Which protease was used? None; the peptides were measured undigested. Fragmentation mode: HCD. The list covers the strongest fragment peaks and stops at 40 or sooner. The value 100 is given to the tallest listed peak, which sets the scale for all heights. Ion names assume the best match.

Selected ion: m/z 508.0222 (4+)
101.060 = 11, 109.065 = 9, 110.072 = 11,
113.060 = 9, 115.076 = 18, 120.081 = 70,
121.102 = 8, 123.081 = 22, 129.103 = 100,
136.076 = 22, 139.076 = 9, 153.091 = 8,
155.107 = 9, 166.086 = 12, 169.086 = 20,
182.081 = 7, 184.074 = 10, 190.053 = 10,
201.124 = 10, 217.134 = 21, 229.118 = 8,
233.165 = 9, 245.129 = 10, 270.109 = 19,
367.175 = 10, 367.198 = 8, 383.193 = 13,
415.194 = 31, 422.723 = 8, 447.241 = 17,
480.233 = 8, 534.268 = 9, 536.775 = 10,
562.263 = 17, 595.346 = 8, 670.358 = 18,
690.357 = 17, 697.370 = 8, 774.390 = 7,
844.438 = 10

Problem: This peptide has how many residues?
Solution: 17 amino acid residues.

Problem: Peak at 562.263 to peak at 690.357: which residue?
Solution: The gap amounts to 128.094; the matching residue is lysine (K) at residue mass 128.095.

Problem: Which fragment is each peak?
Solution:
imm. F	120.081
imm. Y	136.076
y1	182.081
internal PGD	270.109
y3	367.198
internal PGDL	383.193
b3	415.194
b7^2+	422.723
y12^3+	447.241
b8^2+	480.233
a4	534.268
b9^2+	536.775
b4	562.263
y12^2+	670.358
b5	690.357
y6	697.370
b7	844.438

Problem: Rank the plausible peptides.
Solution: [+42.0106]-TRDFKPGDLIFAKMKGY
How sure: 99%
Other candidates: none